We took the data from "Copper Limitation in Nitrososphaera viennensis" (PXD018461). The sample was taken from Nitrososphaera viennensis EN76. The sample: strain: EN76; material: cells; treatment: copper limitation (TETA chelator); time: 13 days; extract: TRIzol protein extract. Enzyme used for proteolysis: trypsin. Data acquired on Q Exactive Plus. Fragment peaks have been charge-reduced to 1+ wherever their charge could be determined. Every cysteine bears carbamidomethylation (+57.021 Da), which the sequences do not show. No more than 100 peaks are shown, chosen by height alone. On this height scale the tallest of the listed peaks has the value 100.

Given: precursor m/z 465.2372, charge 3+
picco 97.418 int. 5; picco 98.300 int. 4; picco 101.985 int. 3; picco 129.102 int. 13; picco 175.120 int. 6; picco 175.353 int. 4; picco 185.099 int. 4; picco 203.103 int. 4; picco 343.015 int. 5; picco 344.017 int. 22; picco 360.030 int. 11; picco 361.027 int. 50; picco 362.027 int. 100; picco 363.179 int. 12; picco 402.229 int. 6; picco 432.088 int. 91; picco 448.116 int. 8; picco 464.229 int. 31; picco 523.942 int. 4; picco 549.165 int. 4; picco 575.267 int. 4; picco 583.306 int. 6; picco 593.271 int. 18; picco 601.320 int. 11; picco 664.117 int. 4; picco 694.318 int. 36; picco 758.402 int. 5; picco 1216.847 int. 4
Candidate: KEELTVTETGMR (prob. 90%)
Molecular formula: C57H100N16O22S | Mass error: -1.5 ppm | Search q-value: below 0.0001 | Source protein: Uncharacterized protein (NVIE_020970, A0A060HLJ3) | Taxon: Nitrososphaera viennensis | Precursor neutral mass: 1392.690 Da | Residues whose order the peaks leave open: K1-T5, E8-T9, G10-M11
Ion assignments: y1 (175.12), y3 (363.18), y5 (593.27), y6 (694.32), b5 (601.32), y5-H2O (575.27), b5-H2O (583.31)